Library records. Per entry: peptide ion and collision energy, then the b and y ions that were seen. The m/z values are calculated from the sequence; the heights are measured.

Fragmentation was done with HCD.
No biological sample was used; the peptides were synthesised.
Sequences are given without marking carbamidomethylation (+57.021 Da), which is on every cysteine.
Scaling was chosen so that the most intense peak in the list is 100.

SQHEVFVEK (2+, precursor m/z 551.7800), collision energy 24
147.113|12 y1 / 216.098|27 b2 / 276.155|11 y2 / 353.157|14 b3 / 375.224|5 y3 / 414.206|1 b7 2+ / 444.235|100 y7 2+ / 478.727|1 b8 2+ / 482.199|10 b4 / 508.264|4 y8 2+
522.292|8 y4 / 581.268|10 b5 / 621.361|10 y5 / 728.336|8 b6 / 750.403|23 y6 / 827.405|11 b7 / 887.462|51 y7 / 956.447|11 b8

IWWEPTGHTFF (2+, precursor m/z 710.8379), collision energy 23
166.086|9 y1 / 300.171|88 b2 / 313.155|6 y2 / 403.695|2 y7 2+ / 414.202|1 y3 / 486.250|21 b3 / 551.261|1 y4 / 554.764|4 b9 2+ / 561.256|12 y9 2+ / 608.283|4 y5
615.293|27 b4 / 628.298|12 b10 2+ / 654.296|20 y10 2+ / 709.330|3 y6 / 806.383|89 y7 / 813.393|1 b6 / 935.426|29 y8 / 1007.473|1 b8 / 1108.521|4 b9 / 1121.505|100 y9
1255.589|4 b10 / 1307.584|4 y10

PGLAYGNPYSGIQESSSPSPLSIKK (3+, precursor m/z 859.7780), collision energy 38
147.113|17 y1 / 155.081|100 b2 / 268.166|96 b3 / 275.208|48 y2 / 339.203|64 b4 / 343.234|9 y6 2+ / 386.750|3 y7 2+ / 388.292|17 y3 / 435.276|12 y8 2+ / 475.324|46 y4
478.792|5 y9 2+ / 502.266|24 b5 / 559.287|25 b6 / 588.408|5 y5 / 673.330|85 b7 / 685.461|74 y6 / 770.383|9 b8 / 772.493|18 y7 / 869.545|69 y8 / 933.446|8 b9
953.002|4 y18 2+ / 956.578|24 y9 / 1020.479|7 b10 / 1043.609|20 y10 / 1077.500|26 b11 / 1130.642|31 y11 / 1190.584|11 b12 / 1259.684|21 y12 / 1318.643|2 b13 / 1387.743|10 y13
1500.827|2 y14 / 1557.848|7 y15 / 1644.880|6 y16

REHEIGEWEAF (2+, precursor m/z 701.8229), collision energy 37
166.086|100 y1 / 237.123|14 y2 / 361.683|15 b6 2+ / 426.204|22 b7 2+ / 519.244|22 b8 2+ / 552.245|31 y4 / 552.253|31 b4 / 583.765|13 b9 2+ / 665.337|12 b5 / 851.393|78 y7
851.401|78 b7 / 1037.480|23 b8 / 1166.522|11 b9

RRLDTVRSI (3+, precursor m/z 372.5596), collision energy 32
132.102|8 y1 / 157.108|11 b2 2+ / 213.650|2 b3 2+ / 219.134|5 y2 / 271.164|100 b4 2+ / 313.210|3 b2 / 321.688|11 b5 2+ / 371.222|9 b6 2+ / 375.235|22 y3 / 426.294|3 b3
449.272|2 b7 2+ / 474.303|20 y4 / 492.789|2 b8 2+ / 541.320|3 b4 / 575.351|42 y5 / 690.378|11 y6 / 741.437|2 b6 / 803.462|4 y7

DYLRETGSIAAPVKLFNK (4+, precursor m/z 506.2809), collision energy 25
147.113|3 y1 / 261.156|1 y2 / 261.158|1 y4 2+ / 279.098|14 b2 / 339.166|2 b5 2+ / 367.566|3 y10 3+ / 389.690|3 b6 2+ / 396.576|2 y11 3+ / 418.201|1 b7 2+ / 423.266|13 y7 2+
458.784|7 y8 2+ / 461.717|2 b8 2+ / 492.280|5 y14 3+ / 494.303|29 y9 2+ / 501.272|3 b14 3+ / 521.308|1 y4 / 544.314|18 y15 3+ / 550.845|10 y10 2+ / 582.009|100 y16 3+ / 594.361|8 y11 2+
622.872|16 y12 2+ / 636.363|7 y17 3+ / 673.396|2 y13 2+ / 677.325|2 b5 / 778.373|2 b6 / 835.394|2 b7 / 845.524|5 y7 / 916.561|1 y8 / 922.427|5 b8

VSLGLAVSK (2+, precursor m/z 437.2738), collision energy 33
147.113|15 y1 / 187.108|54 b2 / 234.145|55 y2 / 259.171|1 y5 2+ / 300.192|1 b3 / 333.213|42 y3 / 344.224|4 y7 2+ / 357.213|3 b4 / 387.740|1 y8 2+ / 404.250|42 y4
470.297|1 b5 / 517.334|16 y5 / 541.334|8 b6 / 574.356|100 y6 / 687.440|59 y7 / 774.472|74 y8